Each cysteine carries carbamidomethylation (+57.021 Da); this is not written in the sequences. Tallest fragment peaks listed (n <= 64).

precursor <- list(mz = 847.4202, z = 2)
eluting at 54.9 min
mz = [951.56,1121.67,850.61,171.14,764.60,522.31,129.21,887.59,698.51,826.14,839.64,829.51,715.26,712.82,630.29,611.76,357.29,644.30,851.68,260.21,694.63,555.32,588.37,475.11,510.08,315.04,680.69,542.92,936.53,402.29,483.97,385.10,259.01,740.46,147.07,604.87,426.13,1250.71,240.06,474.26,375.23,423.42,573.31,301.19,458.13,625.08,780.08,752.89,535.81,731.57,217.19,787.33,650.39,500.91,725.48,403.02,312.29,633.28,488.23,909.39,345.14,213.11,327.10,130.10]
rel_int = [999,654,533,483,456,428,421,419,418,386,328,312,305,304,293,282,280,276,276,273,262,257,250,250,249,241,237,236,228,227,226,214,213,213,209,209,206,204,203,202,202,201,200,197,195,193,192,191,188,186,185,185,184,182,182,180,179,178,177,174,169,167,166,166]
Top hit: VAGSEEGITSLQM(ox)DIK [0.99]
Mass error: +1.1 ppm | Explained intensity: 35% | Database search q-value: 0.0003 | Source protein: Polyribonucleotide nucleotidyltransferase (pnp, A9W8P8) | Taxon: Methylorubrum extorquens | Observed mass: 1692.826 Da | Residues whose order the peaks leave open: V1-A2, G3-E5, S10-L11
Explained peaks: [(129.21, "y1-H2O"), (147.07, "y1"), (171.14, "b2"), (260.21, "y2"), (357.29, "y3-H2O"), (375.23, "y3"), (522.31, "y4"), (555.32, "b6-H2O"), (573.31, "b6"), (630.29, "b7"), (650.39, "y5"), (850.61, "y7"), (851.68, "y7 isotope"), (951.56, "y8"), (1121.67, "y10"), (1250.71, "y11")]

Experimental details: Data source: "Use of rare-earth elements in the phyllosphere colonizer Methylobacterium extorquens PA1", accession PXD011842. Sample source (organism): Methylorubrum extorquens PA1. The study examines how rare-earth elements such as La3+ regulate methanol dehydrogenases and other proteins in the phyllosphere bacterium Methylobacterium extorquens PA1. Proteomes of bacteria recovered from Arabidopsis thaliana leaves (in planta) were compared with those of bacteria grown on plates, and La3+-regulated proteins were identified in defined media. Sample details: strain: PA1; material: bacterial cells. Digestion protease: trypsin. Instrument used: Orbitrap Fusion. Fragmentation used: HCD. Fragment m/z values are accurate only to about 0.5.